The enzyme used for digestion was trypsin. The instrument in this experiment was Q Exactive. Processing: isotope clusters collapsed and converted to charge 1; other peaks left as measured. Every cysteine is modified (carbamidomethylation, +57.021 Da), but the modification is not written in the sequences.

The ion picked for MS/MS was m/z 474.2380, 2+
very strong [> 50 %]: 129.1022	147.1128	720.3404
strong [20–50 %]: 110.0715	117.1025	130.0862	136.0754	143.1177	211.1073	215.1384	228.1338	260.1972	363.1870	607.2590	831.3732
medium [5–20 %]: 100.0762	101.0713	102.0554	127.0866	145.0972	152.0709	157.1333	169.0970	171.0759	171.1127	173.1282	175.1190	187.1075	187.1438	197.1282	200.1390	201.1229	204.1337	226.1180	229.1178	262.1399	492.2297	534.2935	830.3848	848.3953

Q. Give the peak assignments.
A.
| m/z | ion |
|---|---|
| 147.1128 | y1 +K |
| 262.1399 | y2 +D |
| 363.1870 | y3 +T |
| 492.2297 | y4 +E |
| 607.2590 | y5 +D |
| 720.3404 | y6 +L |
| 848.3953 | y7 +Q |
| 228.1338 | b2 +VQ |
| 129.1022 | y1-H2O |
| 130.0862 | y1-NH3 |
| 830.3848 | y7-H2O |
| 831.3732 | y7-NH3 |
| 211.1073 | b2-NH3 |
| 200.1390 | a2 |
| 201.1229 | internal LD-CO |
| 229.1178 | internal LD |
| 101.0713 | immonium Q |
| 102.0554 | immonium E |

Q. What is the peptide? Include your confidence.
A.
1. VQLDETDK	very high